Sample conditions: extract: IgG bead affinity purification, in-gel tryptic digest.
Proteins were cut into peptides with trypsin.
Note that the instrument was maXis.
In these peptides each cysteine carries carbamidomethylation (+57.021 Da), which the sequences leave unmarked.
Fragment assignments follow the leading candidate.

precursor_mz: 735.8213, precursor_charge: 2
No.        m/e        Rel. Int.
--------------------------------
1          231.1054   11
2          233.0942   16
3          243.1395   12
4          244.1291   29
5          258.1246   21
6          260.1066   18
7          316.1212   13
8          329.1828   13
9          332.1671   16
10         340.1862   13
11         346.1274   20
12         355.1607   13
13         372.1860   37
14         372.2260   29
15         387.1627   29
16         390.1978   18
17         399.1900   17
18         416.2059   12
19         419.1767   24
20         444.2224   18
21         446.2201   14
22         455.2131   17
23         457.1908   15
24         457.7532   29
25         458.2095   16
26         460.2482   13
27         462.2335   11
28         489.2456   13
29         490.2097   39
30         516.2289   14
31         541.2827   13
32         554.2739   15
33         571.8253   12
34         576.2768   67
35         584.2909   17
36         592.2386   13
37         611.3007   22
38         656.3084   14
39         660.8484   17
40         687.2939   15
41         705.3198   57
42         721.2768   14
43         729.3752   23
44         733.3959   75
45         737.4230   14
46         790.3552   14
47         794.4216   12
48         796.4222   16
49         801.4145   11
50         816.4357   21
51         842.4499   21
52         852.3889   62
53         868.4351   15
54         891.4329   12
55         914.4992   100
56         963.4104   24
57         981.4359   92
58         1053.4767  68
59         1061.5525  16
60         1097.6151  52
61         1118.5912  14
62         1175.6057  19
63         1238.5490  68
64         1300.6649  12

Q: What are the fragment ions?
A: 390.1978 y(3), 576.2768 y(4), 705.3198 y(5), 852.3889 y(6), 981.4359 y(7), 1238.5490 y(9), 233.0942 b(2), 419.1767 b(3), 490.2097 b(4), 244.1291 y(2)-NH3, 372.1860 y(3)-H2O, 963.4104 y(7)-H2O, 592.2386 int EFEW

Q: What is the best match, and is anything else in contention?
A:
- TMWAEFEWENK (99%)

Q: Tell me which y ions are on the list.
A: y3, y4, y5, y6, y7 and y9.